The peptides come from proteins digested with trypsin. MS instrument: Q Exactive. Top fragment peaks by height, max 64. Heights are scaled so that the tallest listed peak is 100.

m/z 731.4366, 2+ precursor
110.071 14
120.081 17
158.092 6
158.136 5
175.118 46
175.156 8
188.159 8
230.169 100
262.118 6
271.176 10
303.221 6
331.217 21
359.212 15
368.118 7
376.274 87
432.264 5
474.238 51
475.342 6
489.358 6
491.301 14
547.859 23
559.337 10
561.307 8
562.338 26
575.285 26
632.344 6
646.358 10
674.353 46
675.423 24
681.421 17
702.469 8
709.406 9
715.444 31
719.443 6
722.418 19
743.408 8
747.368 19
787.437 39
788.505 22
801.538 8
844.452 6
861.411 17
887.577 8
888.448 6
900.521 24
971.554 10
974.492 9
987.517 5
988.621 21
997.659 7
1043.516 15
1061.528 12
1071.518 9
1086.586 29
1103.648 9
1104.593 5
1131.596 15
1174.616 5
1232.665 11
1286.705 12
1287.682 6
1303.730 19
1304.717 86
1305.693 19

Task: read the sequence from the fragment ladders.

The precursor ion (m/z 731.4366, charge 2+) has a neutral mass of 1460.859 Da.

y series | from C-terminus | start H2O + H+ (19.018):
y1 376.274: +357.256 = K(+229.16)
y2 491.301: +115.027 = D
y3 562.338: +71.037 = A
y4 675.423: +113.085 = L/I
y5 788.505: +113.082 = L/I
y6 887.577: +99.072 = V
y7 988.621: +101.044 = T
y8 1103.648: +115.027 = D
Remaining mass between the last y ion and MH+: 358.22 = E with the terminal +229.16

b ladder from the N-terminus, baseline proton = 1.007:
b1 359.212: +358.205 = E with the terminal +229.16
b2 474.238: +115.026 = D
b3 575.285: +101.047 = T
b4 674.353: +99.068 = V
b5 787.437: +113.084 = L/I
b6 900.521: +113.084 = L/I
b7 971.554: +71.033 = A
b8 1086.586: +115.032 = D
MH+ - H2O - last b ion: 357.27 = K(+229.16)

For the matched peptide, (+229.16)-EDTVIIADK(+229.16), the calculated mass is 1460.849 Da. Note that the steps do not separate L from I.

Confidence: 90%
Ion assignments: whole tag 230.17, y1 376.27, b2 474.24, b4 674.35, b5 787.44, b8 1086.59, y3 562.34, b3 575.29, y4 675.42, b6 900.52, y5 788.51, a1 331.22, y7 988.62, p-H2O(2+) 722.42, b1 359.21, y2 491.30, a4 646.36, b7 971.55, y8 1103.65, y6 887.58